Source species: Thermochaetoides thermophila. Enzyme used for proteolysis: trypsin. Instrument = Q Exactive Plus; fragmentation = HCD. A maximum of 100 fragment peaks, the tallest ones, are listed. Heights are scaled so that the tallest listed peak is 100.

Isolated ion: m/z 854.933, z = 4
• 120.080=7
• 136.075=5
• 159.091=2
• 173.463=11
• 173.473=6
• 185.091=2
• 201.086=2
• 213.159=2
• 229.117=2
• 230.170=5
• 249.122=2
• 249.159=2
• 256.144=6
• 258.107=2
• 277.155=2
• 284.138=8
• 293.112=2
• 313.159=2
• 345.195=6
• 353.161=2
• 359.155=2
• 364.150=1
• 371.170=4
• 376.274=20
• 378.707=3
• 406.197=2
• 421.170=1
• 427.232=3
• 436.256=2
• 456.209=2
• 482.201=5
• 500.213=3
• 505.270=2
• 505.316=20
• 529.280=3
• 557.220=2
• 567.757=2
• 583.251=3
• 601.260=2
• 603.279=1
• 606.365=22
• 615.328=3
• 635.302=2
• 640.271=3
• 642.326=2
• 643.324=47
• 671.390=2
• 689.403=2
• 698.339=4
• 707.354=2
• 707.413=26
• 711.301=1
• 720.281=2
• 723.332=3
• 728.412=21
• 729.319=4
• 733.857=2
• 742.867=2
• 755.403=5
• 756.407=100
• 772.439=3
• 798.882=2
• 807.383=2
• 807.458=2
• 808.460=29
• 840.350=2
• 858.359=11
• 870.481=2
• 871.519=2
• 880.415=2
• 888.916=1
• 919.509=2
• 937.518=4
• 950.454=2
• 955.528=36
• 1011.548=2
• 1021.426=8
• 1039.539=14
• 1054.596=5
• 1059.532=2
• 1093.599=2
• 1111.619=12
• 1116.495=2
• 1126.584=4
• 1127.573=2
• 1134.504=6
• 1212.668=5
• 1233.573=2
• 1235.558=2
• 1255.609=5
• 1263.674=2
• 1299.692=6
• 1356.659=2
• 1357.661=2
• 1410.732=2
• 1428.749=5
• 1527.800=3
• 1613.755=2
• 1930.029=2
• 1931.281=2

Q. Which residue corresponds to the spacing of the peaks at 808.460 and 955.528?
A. Peak-to-peak difference 147.068; matches phenylalanine (F), residue mass 147.068.

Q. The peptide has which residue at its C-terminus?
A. Lysine, symbol K.

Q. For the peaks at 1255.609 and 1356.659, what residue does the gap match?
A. Gap of 101.050 observed, consistent with residue mass 101.048 for threonine (T).

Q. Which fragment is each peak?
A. {"imm(F)": 120.08, "imm(Y)": 136.08, "imm(W)": 159.09, "int(PS)": 185.09, "int(AE)": 201.09, "int(IV)": 213.16, "int(VE)": 229.12, "cleaved tag": 230.17, "int(FT)": 249.12, "int(YI-CO)": 249.16, "int(PW-CO)": 256.14, "int(GAE)": 258.11, "int(YI)": 277.16, "int(PW)": 284.14, "int(EY)": 293.11, "b1": 345.20, "int(PWS-H2O)": 353.16, "int(ETGA)": 359.16, "int(AEY)": 364.15, "int(PWS)": 371.17, "y1": 376.27, "int(EYI)": 406.20, "int(GAEY)": 421.17, "int(PWSE)": 500.21, "y2": 505.32, "b3": 529.28, "int(PWSET)": 601.26, "y3": 606.37, "a4": 615.33, "b4": 643.32, "y4-H2O": 689.40, "y4": 707.41, "a5": 728.41, "y12-H2O 2+": 755.40, "b5": 756.41, "y5": 808.46, "y6-H2O": 937.52, "y6": 955.53, "a7": 1011.55, "b7": 1039.54, "y7": 1054.60, "y8-H2O": 1093.60, "y8": 1111.62, "y9": 1212.67, "b9": 1255.61, "y10": 1299.69, "b10": 1356.66, "b10 isotope": 1357.66, "y11-H2O": 1410.73, "y11": 1428.75, "y12": 1527.80, "b13": 1613.76}

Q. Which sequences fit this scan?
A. [TMT6plex]-DPSNIPWSETGAEYIVESTGVFTTTEK[TMT6plex] (secure, 99%)

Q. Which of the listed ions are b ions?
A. b1, b3, b4, b5, b7, b9, b10 and b13.

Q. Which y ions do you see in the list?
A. y1, y2, y3, y4, y5, y6, y7, y8, y9, y10, y11 and y12.